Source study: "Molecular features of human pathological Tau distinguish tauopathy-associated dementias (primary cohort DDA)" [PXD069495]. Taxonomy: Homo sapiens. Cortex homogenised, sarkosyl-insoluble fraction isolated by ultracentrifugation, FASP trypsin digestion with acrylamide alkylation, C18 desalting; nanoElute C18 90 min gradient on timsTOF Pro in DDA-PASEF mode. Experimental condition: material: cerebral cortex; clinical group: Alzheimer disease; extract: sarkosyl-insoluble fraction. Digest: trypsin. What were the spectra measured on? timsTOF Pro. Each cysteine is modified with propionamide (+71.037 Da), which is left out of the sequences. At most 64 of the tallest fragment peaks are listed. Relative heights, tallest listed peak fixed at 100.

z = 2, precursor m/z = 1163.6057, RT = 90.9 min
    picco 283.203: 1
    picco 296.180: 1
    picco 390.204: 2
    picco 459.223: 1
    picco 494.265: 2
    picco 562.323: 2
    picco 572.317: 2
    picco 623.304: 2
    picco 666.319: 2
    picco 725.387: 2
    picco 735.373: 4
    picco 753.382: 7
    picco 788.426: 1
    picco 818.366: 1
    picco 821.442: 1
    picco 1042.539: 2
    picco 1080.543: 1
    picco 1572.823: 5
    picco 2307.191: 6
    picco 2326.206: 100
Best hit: EQASHLGGAVFSGAGNIAAATGLVK - 0.60
Observed mass: 2325.197 Da
Marked peaks: 666.319 is b_6, 2326.206 is precursor